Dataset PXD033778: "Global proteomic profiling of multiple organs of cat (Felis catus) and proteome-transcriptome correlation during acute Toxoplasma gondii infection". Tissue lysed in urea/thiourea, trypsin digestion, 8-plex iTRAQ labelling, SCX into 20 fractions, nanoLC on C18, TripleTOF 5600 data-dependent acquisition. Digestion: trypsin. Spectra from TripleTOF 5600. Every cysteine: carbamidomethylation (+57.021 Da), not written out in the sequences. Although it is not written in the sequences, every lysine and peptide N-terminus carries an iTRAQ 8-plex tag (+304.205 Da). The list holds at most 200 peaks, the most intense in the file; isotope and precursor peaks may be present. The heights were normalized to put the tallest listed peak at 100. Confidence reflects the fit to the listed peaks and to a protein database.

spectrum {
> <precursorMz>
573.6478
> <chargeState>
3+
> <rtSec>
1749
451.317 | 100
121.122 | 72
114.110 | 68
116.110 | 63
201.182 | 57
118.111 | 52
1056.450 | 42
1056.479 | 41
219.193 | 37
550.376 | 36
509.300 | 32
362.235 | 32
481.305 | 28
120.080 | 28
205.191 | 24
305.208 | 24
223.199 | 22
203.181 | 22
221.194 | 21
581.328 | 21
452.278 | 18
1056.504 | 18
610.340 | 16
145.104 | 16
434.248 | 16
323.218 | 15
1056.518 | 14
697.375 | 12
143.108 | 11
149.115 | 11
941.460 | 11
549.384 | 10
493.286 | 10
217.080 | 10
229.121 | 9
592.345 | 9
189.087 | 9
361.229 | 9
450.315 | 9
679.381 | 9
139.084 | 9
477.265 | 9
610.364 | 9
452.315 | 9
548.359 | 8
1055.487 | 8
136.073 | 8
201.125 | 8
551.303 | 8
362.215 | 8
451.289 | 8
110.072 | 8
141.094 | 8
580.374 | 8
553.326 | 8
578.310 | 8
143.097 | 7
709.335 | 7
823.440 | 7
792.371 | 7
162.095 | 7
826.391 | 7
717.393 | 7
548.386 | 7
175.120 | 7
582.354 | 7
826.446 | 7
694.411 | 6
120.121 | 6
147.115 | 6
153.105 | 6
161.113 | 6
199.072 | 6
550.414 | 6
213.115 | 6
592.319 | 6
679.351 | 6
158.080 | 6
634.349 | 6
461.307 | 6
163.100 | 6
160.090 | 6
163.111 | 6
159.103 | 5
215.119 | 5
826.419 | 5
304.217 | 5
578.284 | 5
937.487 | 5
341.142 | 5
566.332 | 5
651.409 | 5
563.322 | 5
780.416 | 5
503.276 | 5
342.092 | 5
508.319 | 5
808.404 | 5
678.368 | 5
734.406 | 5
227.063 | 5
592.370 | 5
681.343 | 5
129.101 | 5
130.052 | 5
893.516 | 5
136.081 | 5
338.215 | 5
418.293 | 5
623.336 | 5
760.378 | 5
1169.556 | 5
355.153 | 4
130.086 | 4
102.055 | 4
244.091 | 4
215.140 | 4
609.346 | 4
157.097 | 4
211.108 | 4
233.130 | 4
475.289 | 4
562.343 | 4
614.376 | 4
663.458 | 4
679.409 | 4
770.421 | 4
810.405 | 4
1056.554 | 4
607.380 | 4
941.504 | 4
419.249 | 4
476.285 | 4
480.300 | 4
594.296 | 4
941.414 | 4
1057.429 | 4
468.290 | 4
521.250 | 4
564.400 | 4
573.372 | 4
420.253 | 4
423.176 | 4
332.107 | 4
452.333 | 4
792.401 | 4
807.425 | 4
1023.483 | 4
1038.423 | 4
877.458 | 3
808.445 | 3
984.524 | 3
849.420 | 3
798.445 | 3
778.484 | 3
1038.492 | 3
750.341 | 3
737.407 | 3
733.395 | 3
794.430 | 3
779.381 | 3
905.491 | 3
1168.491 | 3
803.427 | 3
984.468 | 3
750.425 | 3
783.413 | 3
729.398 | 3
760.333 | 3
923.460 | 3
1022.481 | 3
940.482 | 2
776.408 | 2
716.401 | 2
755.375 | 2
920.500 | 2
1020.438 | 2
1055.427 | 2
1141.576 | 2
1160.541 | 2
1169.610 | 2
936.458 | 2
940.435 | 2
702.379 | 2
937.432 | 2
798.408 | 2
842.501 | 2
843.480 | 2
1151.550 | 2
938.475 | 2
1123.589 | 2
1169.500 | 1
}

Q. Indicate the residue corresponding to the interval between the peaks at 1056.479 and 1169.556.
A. It works out to 113.077, which fits leucine or isoleucine (L/I) (residue mass 113.084).

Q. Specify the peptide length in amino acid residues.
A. Length: 10 residues.

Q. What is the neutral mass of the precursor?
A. Applying (m/z − 1.00728) × 3 yields 1717.922 Da.

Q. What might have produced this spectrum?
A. GFTSEDDLVK
Posterior probability: 99%

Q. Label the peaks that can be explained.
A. 102.06 = E immonium, 114.11 = tag reporter, 116.11 = tag reporter, 118.11 = tag reporter, 120.12 = tag reporter, 121.12 = tag reporter, 305.21 = intact tag, 332.11 = internal SED, 362.24 = b1, 451.32 = y1, 481.31 = a2, 503.28 = y6-NH3^2, 509.30 = b2, 550.38 = y2, 582.35 = a3, 592.35 = b3-H2O, 610.34 = b3, 663.46 = y3, 679.35 = y9^2, 679.38 = b4-H2O, 697.38 = b4, 778.48 = y4, 808.40 = b5-H2O, 826.42 = b5, 893.52 = y5, 941.46 = b6, 1056.48 = b7, 1151.55 = b8-H2O, 1169.56 = b8

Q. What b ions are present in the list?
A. b1, b2, b3, b4, b5, b6, b7 and b8.

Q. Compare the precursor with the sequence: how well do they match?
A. Expected m/z 573.6522; deviation -7.7 ppm.